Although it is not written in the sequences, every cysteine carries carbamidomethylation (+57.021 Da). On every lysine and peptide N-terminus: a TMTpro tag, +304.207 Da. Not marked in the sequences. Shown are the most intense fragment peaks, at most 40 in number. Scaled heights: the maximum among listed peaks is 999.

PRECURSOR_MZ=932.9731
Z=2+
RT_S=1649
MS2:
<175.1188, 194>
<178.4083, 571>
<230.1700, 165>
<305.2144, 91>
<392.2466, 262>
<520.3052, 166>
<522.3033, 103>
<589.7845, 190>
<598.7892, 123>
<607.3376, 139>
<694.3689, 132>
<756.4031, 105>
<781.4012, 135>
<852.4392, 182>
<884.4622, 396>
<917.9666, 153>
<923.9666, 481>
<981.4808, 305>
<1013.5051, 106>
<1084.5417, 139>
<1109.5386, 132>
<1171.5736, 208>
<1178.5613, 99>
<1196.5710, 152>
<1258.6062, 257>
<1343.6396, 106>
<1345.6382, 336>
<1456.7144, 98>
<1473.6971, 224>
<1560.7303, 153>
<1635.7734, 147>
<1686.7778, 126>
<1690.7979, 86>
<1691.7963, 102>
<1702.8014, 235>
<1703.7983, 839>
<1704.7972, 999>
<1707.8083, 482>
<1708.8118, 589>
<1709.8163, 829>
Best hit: SQSSSAEQSFLFSR
Confidence: 0.99
Also possible: nothing close
PTMs: only the fixed ones
Theoretical neutral mass: 1863.9287 Da
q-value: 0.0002
Measured neutral mass: 1863.932 Da
Order not shown by the fragments: F12-S13
Ions assigned: y1 at 175.12 | y4 at 522.30 | y6 at 756.40 | y7 at 884.46 | y8 at 1013.51 | y9 at 1084.54 | y10 at 1171.57 | y11 at 1258.61 | y12 at 1345.64 | y13 at 1473.70 | b1 at 392.25 | b2 at 520.31 | b3 at 607.34 | b4 at 694.37 | b5 at 781.40 | b6 at 852.44 | b7 at 981.48 | b8 at 1109.54 | b9 at 1196.57 | b10 at 1343.64 | b11 at 1456.71 | b9-H2O at 1178.56 | p-H2O^2 at 923.97 | intact tag at 305.21

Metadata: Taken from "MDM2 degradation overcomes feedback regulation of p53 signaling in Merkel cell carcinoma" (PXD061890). The sample derives from Homo sapiens. The study tests whether degrading MDM2 (KTX-049, KT-253) activates p53 more potently than inhibiting it (DS-3032) in Merkel cell carcinoma. In this dataset, virus-positive MCC cell lines MKL-1 and WaGa were treated in triplicate with DMSO, KTX-049 or DS-3032 for 1 or 24 h. Their proteomes were profiled by TMT multiplexing, with each run being one fraction of a cell-line plex. Protease for the digest: trypsin. Instrument: Orbitrap Fusion Lumos; fragmentation: HCD.